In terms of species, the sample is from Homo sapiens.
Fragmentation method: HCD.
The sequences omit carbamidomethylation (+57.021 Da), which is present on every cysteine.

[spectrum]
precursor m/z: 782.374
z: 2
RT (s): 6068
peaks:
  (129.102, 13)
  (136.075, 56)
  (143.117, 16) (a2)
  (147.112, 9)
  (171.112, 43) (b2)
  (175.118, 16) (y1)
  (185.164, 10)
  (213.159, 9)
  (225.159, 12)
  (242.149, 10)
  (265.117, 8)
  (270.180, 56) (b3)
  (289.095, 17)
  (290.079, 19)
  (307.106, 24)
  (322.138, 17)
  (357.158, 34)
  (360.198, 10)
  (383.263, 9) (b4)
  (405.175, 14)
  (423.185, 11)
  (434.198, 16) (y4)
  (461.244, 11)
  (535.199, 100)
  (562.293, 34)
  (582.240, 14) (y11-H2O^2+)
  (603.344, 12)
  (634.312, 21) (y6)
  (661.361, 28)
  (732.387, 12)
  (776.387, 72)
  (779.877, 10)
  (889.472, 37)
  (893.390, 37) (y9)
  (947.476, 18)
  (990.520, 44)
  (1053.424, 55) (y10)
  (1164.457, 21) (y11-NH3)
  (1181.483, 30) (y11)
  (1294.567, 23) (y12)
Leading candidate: AVVLQCGSDSLSGDR - very strong, 99%
Mods: only the fixed ones; Explained intensity: 36%; Order taken from the database: A1-V2, G7-D9, S10-L11, S12-D14